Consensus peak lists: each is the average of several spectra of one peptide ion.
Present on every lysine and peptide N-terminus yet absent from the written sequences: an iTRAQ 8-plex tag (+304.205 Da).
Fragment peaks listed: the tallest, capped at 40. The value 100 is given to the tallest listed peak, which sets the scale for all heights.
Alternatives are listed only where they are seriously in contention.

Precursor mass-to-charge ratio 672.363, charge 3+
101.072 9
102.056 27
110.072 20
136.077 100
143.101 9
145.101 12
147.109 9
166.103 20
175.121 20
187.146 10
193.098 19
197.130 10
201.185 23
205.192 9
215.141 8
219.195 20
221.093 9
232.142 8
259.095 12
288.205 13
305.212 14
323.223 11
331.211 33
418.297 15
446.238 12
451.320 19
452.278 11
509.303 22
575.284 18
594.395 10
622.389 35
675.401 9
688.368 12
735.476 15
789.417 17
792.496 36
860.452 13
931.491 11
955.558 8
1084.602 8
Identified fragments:
  175.121 y1
  232.142 y2
  331.211 y3
  446.238 y4
  575.284 y5
  688.368 y6
  789.417 y7
  860.452 y8
  931.491 y9
  452.278 b1
  509.303 b2
  622.389 b3
  735.476 b4
  792.496 b5
  955.558 b6
  1084.602 b7
  594.395 a3
  187.146 TL-CO internal
  193.098 GY-CO internal
  197.130 TL-H2O internal
  215.141 TL internal
  221.093 GY internal
  102.056 Imm-E
  136.077 Imm-Y
  305.212 cleaved tag
Top hit: FGLLGYEAATLEDVGR (0.99)
Modifications: only the fixed ones; Chemical formula: C84[13C]7H143N22[15N]O28; Calculated monoisotopic mass: 2014.0678 Da; Organism: Escherichia coli

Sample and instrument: The origin of the sample is Escherichia coli. Precursors were fragmented using HCD.